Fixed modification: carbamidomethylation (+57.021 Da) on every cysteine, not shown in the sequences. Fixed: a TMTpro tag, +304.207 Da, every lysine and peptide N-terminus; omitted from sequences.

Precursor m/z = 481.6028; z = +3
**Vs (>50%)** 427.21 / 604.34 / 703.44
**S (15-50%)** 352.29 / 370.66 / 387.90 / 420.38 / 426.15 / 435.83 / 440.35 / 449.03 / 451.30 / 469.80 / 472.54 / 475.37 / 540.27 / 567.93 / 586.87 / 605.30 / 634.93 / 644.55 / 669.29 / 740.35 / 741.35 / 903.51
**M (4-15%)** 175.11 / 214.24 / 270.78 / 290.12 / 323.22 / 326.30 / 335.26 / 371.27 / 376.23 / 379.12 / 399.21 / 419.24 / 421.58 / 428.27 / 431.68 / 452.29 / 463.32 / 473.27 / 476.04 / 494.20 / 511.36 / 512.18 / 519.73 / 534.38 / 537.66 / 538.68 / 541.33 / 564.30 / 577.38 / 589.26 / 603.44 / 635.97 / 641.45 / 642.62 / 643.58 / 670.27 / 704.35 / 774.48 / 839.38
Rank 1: AVEVAELHDR
Estimated confidence: 99%
Lower-ranked matches: -
Modified residues: only the fixed ones
Precursor error: +1.1 ppm
Intensity explained: 57%
Bond coverage: 9 of 9
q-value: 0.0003
Taxon: Rattus norvegicus
Precursor neutral mass: 1441.787 Da
Marked peaks:
- y1, 175.11
- y2, 290.12
- y3, 427.21
- y3^2, 214.24
- y4, 540.27
- y4^2, 270.78
- y5, 669.29
- y5^2, 335.26
- y6, 740.35
- y6^2, 370.66
- y7, 839.38
- y7^2, 420.38
- y9^2, 534.38
- b1, 376.23
- b2, 475.37
- b3, 604.34
- b4, 703.44
- b5, 774.48
- b5^2, 387.90
- b6, 903.51
- b8^2, 577.38
- b9^2, 634.93
- y3+i, 428.27
- y4+i, 541.33
- b3+i, 605.30
- y5+i, 670.27
- b4+i, 704.35
- y6+i, 741.35

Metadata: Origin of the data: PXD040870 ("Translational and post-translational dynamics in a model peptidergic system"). Organism(s): Rattus norvegicus. Experimental condition: strain: Sprague Dawley; material: supraoptic nucleus (neuronal cell bodies); group: treatments mixed within TMT plex: control and 48 h water deprivation; fraction: 13. Protease for the digest: trypsin. For these measurements the instrument was Orbitrap Fusion Lumos and fragmentation was done by CID. The fragment scans are low resolution (about ±0.5 m/z).